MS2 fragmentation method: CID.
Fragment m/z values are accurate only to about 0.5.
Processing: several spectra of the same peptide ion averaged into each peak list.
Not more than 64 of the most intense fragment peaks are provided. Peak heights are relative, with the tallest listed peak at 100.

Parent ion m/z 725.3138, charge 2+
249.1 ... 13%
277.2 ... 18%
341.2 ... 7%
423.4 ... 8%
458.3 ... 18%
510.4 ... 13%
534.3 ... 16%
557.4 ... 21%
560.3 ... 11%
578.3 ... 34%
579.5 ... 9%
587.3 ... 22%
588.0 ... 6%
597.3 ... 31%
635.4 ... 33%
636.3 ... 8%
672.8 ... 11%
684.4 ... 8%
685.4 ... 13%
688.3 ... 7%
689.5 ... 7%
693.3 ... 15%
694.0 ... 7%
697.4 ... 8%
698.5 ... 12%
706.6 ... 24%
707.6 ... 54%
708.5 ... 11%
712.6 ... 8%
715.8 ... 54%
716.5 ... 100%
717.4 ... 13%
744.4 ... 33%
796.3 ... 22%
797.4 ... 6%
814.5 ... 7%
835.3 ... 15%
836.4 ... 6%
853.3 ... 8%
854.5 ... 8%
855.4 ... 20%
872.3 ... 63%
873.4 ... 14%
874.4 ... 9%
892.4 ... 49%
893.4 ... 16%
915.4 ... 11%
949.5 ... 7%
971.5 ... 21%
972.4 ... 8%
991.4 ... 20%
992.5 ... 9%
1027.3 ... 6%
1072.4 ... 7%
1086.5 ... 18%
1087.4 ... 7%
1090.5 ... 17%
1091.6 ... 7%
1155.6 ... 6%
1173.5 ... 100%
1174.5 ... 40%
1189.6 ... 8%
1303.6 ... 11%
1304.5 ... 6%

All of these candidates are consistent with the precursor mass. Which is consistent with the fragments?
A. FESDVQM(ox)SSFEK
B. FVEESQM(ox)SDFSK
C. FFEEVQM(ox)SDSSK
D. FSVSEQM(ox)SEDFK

Answer: A
Matched b and y ions by option: 15 for A, 1 for B, 3 for C and 1 for D.

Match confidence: confident
Annotated peaks: 249.1 is a2, 277.2 is b2, 423.4 is y3, 510.4 is y4, 560.3 is b5-H2O, 578.3 is b5, 587.3 is y10 2+, 597.3 is y5, 688.3 is b6-H2O, 716.5 is precursor-H2O 2+, 744.4 is y6, 835.3 is b7-H2O, 853.3 is b7, 854.5 is y7-H2O, 855.4 is y7-NH3, 872.3 is y7, 873.4 is y7 isotope, 971.5 is y8, 972.4 is y8 isotope, 1027.3 is b9, 1086.5 is y9, 1087.4 is y9 isotope, 1155.6 is y10-H2O, 1173.5 is y10, 1303.6 is b11, 1304.5 is b11 isotope